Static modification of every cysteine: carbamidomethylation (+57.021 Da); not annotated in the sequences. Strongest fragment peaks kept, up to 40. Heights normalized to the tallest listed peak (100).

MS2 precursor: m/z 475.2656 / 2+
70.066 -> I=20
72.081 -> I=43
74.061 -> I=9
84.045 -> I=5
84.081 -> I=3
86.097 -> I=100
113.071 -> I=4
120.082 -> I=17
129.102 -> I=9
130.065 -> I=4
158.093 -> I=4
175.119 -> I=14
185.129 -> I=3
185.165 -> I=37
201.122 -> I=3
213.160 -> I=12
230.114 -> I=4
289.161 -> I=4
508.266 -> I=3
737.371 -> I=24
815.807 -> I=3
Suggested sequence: IVTQWFR (0.75)
Neutral mass: 948.517 Da
What each peak is:
- 72.081: imm V
- 74.061: imm T
- 84.045: imm Q-NH3
- 86.097: imm L/I
- 120.082: imm F
- 158.093: y1-NH3
- 175.119: y1
- 185.165: a2
- 201.122: int. VT
- 213.160: b2
- 230.114: int. TQ
- 508.266: y3
- 737.371: y5

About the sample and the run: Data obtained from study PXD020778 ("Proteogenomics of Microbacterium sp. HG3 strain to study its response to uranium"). Source species: Microbacterium sp. The protein sample was treated with trypsin for digestion. Source instrument: Q Exactive HF.